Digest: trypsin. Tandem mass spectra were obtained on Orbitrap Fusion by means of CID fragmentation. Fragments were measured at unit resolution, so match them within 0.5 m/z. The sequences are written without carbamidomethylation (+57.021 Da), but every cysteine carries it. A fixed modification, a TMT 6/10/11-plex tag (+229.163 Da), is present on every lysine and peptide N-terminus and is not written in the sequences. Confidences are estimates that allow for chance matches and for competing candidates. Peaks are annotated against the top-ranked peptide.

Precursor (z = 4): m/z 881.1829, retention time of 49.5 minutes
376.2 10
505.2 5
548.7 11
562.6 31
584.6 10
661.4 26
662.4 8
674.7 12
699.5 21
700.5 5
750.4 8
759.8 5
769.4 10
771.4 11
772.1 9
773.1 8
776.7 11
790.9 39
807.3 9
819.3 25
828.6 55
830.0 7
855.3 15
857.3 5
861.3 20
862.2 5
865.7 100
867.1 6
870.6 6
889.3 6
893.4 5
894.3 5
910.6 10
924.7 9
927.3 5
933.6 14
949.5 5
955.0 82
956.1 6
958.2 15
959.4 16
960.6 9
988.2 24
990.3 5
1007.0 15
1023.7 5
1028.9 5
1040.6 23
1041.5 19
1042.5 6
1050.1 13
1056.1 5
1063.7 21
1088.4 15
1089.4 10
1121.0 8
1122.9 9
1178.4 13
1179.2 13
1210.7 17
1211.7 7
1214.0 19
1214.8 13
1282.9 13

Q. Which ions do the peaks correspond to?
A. y1 +K 376.2, y2 +E 505.2, y3 +G 562.6, y4 +V 661.4, y5 +D 776.7, y7 +YT 1040.6, y9 +GI 1210.7, y17 2+ 1121.0, y18 2+ +D 1178.4, y19 2+ +A 1214.0, y20 3+ +H 855.3, b8 959.4, b10 2+ +HA 584.6, b12 2+ +DD 699.5, b15 2+ +FIQ 893.4, b16 2+ +E 958.2, b18 2+ +ME 1088.4, b7-H2O 870.6, y4 13C 662.4, y7 13C 1041.5, y9 13C 1211.7

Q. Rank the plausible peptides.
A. VM[Oxidation]AAAQAAHADDFIQEMEHGIYTDVGEK
Reliability: secure